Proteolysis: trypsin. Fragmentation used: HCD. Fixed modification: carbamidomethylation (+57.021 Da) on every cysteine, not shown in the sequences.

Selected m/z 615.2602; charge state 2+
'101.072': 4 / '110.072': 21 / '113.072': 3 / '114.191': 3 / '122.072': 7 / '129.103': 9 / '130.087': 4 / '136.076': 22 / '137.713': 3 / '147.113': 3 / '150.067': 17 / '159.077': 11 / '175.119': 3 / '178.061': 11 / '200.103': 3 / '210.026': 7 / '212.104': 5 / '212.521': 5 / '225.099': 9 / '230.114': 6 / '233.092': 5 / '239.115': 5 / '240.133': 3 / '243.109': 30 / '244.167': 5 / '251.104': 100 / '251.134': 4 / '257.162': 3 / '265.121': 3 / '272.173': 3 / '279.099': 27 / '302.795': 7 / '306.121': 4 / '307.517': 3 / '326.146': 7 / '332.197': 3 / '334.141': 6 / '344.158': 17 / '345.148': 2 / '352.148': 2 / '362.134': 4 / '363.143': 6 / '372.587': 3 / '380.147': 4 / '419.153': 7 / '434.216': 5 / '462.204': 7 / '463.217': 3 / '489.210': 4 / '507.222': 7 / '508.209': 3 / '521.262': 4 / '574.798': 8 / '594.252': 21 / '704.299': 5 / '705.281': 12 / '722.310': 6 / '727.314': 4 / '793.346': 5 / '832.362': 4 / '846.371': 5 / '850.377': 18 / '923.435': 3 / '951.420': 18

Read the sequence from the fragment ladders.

The precursor has m/z 615.2602 and charge 2+, which gives a neutral mass of 1228.506 Da.

The y-ion series, read from the C-terminus, with a start of 19.018 (water plus a proton):
y2 243.109: +224.091 = a gap that could be H + S
y3 344.158: +101.049 = T
y4 507.222: +163.064 = Y
y5 594.252: +87.030 = S
y6 722.310: +128.058 = Q
y7 793.346: +71.036 = A
y8 850.377: +57.031 = G
y9 951.420: +101.043 = T
From the final y ion to the whole peptide (MH+): 278.09 = a gap that could be D + Y, or F + M, or M + M(+15.99)

We read the b series from the N-terminus, starting from a proton (1.007):
b2 279.099: +278.092 = a gap that could be D + Y, or F + M, or M + M(+15.99)
b3 380.147: +101.048 = T
b ion 508.209: +128.062 = a gap that could be Q, or A + G

That gives {278.092}TGAQSYT{224.091}; these steps do not settle the rest.

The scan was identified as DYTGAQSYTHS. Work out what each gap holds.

DY weighs 278.090, for the gap of 278.092.
HS weighs 224.091, for the gap of 224.091.
The whole peptide comes to 1228.500 Da, against 1228.506 measured.

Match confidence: 99%
Peak assignments: 101.072 immonium Q, 110.072 immonium H, 136.076 immonium Y, 159.077 int(TG), 200.103 int(AQ), 212.104 int(TGA-H2O), 225.099 y(2)-H2O, 230.114 int(TGA), 239.115 int(TH), 243.109 y(2), 251.104 a(2), 265.121 int(YT), 279.099 b(2), 326.146 y(3)-H2O, 344.158 y(3), 352.148 a(3), 362.134 b(3)-H2O, 380.147 b(3), 419.153 b(4)-H2O, 489.210 y(4)-H2O, 507.222 y(4), 508.209 b(5), 594.252 y(5), 704.299 y(6)-H2O, 705.281 b(7)-H2O, 722.310 y(6), 793.346 y(7), 832.362 y(8)-H2O, 850.377 y(8), 951.420 y(9)